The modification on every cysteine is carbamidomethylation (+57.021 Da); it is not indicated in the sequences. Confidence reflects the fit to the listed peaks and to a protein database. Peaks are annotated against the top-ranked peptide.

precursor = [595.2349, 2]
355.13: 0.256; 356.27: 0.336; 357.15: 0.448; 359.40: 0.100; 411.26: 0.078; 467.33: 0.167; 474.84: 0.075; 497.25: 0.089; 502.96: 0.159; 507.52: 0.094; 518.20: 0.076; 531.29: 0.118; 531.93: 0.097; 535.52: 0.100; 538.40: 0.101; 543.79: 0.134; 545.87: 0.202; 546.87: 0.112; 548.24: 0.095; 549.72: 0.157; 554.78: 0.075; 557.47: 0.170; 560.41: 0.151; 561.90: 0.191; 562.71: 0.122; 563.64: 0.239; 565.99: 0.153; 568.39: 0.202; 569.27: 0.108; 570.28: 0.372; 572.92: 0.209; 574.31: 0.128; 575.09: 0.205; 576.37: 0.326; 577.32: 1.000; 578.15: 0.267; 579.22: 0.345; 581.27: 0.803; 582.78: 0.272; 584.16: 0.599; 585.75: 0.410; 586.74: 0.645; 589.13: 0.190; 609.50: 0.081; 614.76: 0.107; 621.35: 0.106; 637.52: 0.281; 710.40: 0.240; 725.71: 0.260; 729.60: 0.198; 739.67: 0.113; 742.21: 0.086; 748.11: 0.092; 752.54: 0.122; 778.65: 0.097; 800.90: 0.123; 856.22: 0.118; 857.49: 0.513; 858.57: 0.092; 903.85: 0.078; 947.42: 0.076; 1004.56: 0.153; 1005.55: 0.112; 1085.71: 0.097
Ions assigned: 581.27: y5, 710.40: y6, 857.49: y7, 1004.56: y8, 502.96: y8²⁺, 538.40: y9²⁺, 609.50: b5, 585.75: precursor-H2O²⁺, 858.57: y7 iso1, 1005.55: y8 iso1
Match: NAM(+15.99)FEDM(+15.99)GSR
Match probability: 95%
Formula: C46H72N14O19S2
Error: +1.1 ppm
Share of listed intensity explained: 20%
Bond coverage: 5 of 9
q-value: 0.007
Precursor neutral mass: 1188.455 Da
Order taken from the database: D6-R10

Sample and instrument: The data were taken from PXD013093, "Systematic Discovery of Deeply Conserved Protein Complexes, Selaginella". This one is from Selaginella moellendorffii. Sample conditions: run type: fraction series; material: green tissue; extract: native protein extract, size exclusion chromatography; fraction: SEC fraction 33. Protein cleavage by trypsin. The spectra were recorded on Orbitrap Fusion Lumos. Low-resolution MS/MS; allow 0.5 m/z on fragment masses.